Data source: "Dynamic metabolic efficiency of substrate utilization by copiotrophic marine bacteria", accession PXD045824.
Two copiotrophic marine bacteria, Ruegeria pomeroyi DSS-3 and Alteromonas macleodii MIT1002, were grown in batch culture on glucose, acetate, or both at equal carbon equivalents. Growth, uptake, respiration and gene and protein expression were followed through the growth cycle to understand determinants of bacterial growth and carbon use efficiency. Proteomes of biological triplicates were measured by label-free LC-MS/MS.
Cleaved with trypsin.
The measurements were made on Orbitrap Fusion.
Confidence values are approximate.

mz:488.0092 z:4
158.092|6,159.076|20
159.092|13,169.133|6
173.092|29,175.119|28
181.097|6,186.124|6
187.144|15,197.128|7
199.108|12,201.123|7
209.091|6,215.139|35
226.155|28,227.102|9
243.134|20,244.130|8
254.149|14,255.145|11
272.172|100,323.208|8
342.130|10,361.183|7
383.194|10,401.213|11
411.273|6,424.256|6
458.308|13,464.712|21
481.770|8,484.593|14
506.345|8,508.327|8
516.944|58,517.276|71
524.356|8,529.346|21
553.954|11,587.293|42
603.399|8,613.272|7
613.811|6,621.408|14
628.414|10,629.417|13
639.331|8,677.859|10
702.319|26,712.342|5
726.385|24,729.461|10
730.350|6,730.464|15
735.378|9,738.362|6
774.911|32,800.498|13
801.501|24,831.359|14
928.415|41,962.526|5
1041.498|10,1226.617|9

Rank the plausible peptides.
GTLEPPKGKLPEDWEPR
Certainty: 0.99

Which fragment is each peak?
y2 = 272.17, b14 3+ iso1 = 517.28, b14 3+ = 516.94, y4 = 587.29, y7 = 928.42, TL internal = 215.14, b14 2+ = 774.91, PK internal = 226.16, y1 = 175.12, y5 = 702.32, y12 2+ = 726.39, y7 2+ = 464.71, b2 = 159.08, LE internal = 243.13, TL-CO internal = 187.14, y12 3+ = 484.59, y6 = 831.36, b3-H2O = 254.15, PPKGKL internal = 621.41, immonium W = 159.09, EP-CO internal = 199.11, y2-NH3 = 255.15, y3 = 401.21, y11 2+ = 677.86, PED internal = 342.13, y8 = 1041.50, b4-H2O = 383.19, EP internal = 227.10, y10 = 1226.62, PKGKL internal = 524.36, PPKGK internal = 508.33, PPK internal = 323.21, TL-H2O internal = 197.13, PKGK internal = 411.27, y1-NH3 = 158.09, KG internal = 186.12, y10 2+ = 613.81, EP-H2O internal = 209.09
Probable co-eluting peptide: TAATVAGLLR, charge 2, m/z 486.80; its peaks: b2 = 173.09, b3 = 244.13, y4 = 458.31, y5 = 529.35, y6 = 628.41, y7 = 729.46, y8 = 800.50